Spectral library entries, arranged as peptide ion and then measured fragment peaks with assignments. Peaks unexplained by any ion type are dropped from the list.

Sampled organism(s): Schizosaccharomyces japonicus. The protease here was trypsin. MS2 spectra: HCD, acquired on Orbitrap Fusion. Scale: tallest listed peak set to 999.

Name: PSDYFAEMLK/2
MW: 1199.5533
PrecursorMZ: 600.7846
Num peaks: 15
136.076 68 imm Y
147.113 106 y1
157.097 154 a2
185.092 121 b2
260.197 86 y2
282.111 89 b3-H2O
300.119 173 b3
391.239 104 y3
520.282 181 y4
591.322 298 y5
738.390 441 y6
810.340 175 b7
901.453 348 y7
1016.481 553 y8
1103.513 999 y9
Assignment confidence: 99%

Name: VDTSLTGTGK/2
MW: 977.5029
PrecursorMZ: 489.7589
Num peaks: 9
187.108 124 a2
215.103 163 b2
362.207 119 y4
463.255 396 y5
576.341 395 y6
663.375 383 y7
764.422 999 y8
861.435 277 y9-H2O
879.449 890 y9
Assignment confidence: 99%